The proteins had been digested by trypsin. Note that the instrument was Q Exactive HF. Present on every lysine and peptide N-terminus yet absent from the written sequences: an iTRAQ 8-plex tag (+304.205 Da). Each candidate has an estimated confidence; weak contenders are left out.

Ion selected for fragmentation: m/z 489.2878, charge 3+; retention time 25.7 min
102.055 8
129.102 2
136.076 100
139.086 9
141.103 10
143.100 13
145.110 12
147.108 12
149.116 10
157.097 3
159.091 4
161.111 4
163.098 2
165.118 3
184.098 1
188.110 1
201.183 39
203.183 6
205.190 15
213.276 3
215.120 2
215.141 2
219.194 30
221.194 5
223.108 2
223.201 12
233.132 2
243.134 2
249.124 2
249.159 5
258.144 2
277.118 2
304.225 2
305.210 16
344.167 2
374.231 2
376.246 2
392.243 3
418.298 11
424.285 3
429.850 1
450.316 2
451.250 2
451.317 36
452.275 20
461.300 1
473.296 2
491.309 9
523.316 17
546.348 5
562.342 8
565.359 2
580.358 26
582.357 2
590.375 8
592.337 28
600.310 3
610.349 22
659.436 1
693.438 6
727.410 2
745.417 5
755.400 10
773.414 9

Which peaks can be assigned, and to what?
mz,ion
451.317,y1
580.358,y2
693.438,y3
452.275,b1
523.316,b2
610.349,b3
773.414,b4
562.342,y2-H2O
592.337,b3-H2O
755.400,b4-H2O
424.285,a1
582.357,a3
745.417,a4
243.134,int IE
102.055,Imm-E
136.076,Imm-Y
305.210,intact tag

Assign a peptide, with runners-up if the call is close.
{"FASYIEK": 0.99}

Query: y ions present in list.
y1, y2 and y3.

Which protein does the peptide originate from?
Desmin (A0A3Q1HK82), residues 120 to 126 (other genes whose proteins hold it: 10).

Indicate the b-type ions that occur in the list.
b1, b2, b3 and b4.